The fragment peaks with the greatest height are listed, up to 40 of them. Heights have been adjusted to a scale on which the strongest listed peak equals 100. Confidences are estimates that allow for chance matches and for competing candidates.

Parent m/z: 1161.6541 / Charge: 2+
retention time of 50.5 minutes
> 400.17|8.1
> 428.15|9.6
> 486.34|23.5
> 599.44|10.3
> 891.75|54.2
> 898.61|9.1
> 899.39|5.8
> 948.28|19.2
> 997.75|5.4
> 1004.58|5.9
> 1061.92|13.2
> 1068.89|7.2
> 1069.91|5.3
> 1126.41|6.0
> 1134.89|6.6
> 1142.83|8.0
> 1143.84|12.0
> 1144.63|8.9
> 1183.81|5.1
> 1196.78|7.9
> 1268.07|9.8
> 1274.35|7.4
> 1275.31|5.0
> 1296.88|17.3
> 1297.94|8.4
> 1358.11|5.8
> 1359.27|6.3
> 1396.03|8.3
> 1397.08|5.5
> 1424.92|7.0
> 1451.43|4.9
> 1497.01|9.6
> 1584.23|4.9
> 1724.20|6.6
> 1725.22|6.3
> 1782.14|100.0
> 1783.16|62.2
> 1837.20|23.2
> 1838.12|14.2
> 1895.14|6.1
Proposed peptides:
1. AENIIPTSTGAAKAVSLVLPELK, 0.99
PTMs: none | Measured neutral mass: 2321.294 Da | Specificity: one end was not made by the enzyme | Residues whose order the peaks leave open: P6-T7, G10-A11, S16-V18, P20-K23
Matched peaks:
486.34 → y4
599.44 → y5
898.61 → y8
997.75 → y9
1068.89 → y10
1196.78 → y11
1268.07 → y12
1396.03 → y14
1497.01 → y15
1584.23 → y16
1782.14 → y18
891.75 → y18²⁺
1895.14 → y19
948.28 → y19²⁺
1004.58 → y20²⁺
1061.92 → y21²⁺
1126.41 → y22²⁺
428.15 → b4
1424.92 → b15
1724.20 → b18
1837.20 → b19
400.17 → a4
1069.91 → y10 iso1
1397.08 → y14 iso1
1725.22 → b18 iso1
1783.16 → y18 iso1
1838.12 → b19 iso1

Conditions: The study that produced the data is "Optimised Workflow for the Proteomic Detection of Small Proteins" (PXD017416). This one is from Bacillus subtilis subsp. subtilis str. 168. The sample: strain: 168 trp+; material: cells (intracellular proteins); extract: Arg-C digest; method: LTQ Orbitrap Elite, CID. Fragmentation by CID. The fragment scans are low resolution (about ±0.5 m/z).